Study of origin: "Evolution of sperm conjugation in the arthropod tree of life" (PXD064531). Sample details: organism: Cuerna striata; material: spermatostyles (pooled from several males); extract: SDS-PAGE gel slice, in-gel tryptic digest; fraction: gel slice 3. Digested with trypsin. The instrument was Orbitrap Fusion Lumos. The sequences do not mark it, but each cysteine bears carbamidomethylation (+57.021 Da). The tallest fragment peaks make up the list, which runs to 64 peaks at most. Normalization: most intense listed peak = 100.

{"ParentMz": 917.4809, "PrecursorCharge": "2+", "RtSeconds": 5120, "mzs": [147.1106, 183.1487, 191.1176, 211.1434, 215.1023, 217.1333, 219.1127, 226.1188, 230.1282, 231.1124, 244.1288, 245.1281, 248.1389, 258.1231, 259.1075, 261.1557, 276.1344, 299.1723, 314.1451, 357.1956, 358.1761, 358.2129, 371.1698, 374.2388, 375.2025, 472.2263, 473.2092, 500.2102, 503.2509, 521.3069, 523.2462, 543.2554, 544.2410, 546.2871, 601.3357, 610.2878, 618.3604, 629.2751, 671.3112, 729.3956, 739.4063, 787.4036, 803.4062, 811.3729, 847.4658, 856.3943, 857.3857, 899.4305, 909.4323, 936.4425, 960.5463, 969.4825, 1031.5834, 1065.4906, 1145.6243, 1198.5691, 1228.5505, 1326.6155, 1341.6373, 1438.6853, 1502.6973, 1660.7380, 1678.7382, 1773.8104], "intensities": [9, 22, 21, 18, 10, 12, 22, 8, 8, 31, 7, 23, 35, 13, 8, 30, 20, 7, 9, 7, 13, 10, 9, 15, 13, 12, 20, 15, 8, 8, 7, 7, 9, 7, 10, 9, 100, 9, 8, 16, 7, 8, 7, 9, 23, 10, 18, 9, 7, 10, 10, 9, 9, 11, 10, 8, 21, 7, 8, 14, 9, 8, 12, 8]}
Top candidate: QFVDAQNAITQPFLNK (confident, 99%)
Elemental formula: C83H128N22O25
Precursor mass error: +2.8 ppm
Intensity explained: 60%
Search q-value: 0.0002
Precursor neutral mass: 1832.947 Da
Explained peaks: 147.1106 (y1), 215.1023 (VD internal), 217.1333 (PF-CO internal), 226.1188 (QP internal), 244.1288 (y2-NH3), 245.1281 (PF internal), 248.1389 (a2), 258.1231 (b2-H2O), 259.1075 (b2-NH3), 261.1557 (y2), 276.1344 (b2), 299.1723 (NAI internal), 314.1451 (AQN internal), 357.1956 (b3-H2O), 358.1761 (b3-NH3), 358.2129 (PFL internal), 374.2388 (y3), 375.2025 (b3), 473.2092 (b4-NH3), 521.3069 (y4), 543.2554 (b5-H2O), 544.2410 (b5-NH3), 601.3357 (y5-NH3), 618.3604 (y5), 671.3112 (b6-H2O), 729.3956 (y6-NH3), 847.4658 (y7), 856.3943 (b8-H2O), 857.3857 (b8-NH3), 960.5463 (y8), 969.4825 (b9-H2O), 1031.5834 (y9), 1145.6243 (y10), 1198.5691 (b11-H2O)